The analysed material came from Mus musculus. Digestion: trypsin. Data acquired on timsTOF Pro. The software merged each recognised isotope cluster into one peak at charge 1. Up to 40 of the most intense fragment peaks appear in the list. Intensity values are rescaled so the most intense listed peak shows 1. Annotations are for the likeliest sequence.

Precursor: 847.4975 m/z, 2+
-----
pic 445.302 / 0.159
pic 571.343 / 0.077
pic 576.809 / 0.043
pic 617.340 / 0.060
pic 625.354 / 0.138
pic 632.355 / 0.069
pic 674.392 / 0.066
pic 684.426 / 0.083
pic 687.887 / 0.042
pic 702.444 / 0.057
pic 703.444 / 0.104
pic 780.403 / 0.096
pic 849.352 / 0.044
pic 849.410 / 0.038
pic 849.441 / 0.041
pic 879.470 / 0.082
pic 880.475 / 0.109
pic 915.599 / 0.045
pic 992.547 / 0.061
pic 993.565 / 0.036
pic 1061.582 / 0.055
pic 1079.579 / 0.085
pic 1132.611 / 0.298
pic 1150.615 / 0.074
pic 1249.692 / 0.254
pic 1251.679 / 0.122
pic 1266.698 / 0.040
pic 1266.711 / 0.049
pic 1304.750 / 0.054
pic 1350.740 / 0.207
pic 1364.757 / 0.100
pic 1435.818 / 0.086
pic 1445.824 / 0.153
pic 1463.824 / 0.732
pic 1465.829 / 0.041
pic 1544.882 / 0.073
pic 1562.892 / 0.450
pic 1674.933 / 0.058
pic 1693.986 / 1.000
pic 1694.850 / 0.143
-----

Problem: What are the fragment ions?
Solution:
y3: 445.302
y6: 702.444
b8: 780.403
b9: 879.470
b10: 992.547
b11: 1079.579
b12: 1150.615
b13: 1249.692
b13²⁺: 625.354
b14: 1463.824
b15: 1562.892
y6-H2O: 684.426
b11-H2O: 1061.582
b12-H2O: 1132.611
b14-H2O: 1445.824
b15-H2O: 1544.882
precursor: 1693.986

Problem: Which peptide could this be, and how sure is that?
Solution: LSHANSAVVLSAVK[+86.0368]VL
Confidence: 90%

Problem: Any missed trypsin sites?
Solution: Zero missed sites.